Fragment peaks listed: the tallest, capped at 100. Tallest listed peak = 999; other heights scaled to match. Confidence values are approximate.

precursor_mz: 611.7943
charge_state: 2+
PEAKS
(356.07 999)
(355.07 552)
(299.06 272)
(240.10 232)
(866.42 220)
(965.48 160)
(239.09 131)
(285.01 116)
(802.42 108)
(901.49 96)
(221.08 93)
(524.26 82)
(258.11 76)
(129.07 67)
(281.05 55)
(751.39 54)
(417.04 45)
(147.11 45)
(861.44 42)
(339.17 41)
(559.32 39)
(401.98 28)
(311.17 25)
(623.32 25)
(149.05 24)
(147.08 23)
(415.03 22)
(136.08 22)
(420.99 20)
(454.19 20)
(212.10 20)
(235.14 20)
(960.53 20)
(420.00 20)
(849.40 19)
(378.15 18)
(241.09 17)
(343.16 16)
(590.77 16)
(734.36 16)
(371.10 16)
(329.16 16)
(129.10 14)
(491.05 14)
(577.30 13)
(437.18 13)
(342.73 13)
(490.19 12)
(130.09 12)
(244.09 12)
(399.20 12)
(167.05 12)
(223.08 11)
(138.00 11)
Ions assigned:
mz,ion
147.11,y1+ +K
524.26,y4+ +M[Oxidation]MV
623.32,y5+ +V
751.39,y6+ +Q
866.42,y7+ +D
965.48,y8+ +V
258.11,b2+ +EQ
129.10,y1-H2O+
130.09,y1-NH3+
734.36,y6-NH3+
240.10,b2-H2O+
339.17,b3-H2O+
454.19,b4-H2O+
343.16,int QVD
378.15,int VM[Oxidation]M
490.19,int DQVM[Oxidation]
Putative IDs: {"EQVDQVM[Oxidation]MVK": 0.55, "EQVDQVMM[Oxidation]VK": 0.45}
Protein match: Lon protease homolog, mitochondrial (LOC113493795, A0A7E5VH18) | Protein positions: 269-278 | Species: Trichoplusia ni

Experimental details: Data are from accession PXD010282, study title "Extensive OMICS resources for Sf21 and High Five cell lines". Species listed for the study: Spodoptera frugiperda and Trichoplusia ni. Recorded for this sample: strain: High Five; material: cells; extract: tryptic peptides, high pH reversed-phase prefractionated; method: MaxQuant Andromeda peak list, HCD FTMS. The proteins underwent trypsin digestion. These are deconvoluted peaks, so an ion of higher charge, the precursor included, can appear at its 1+ m/z.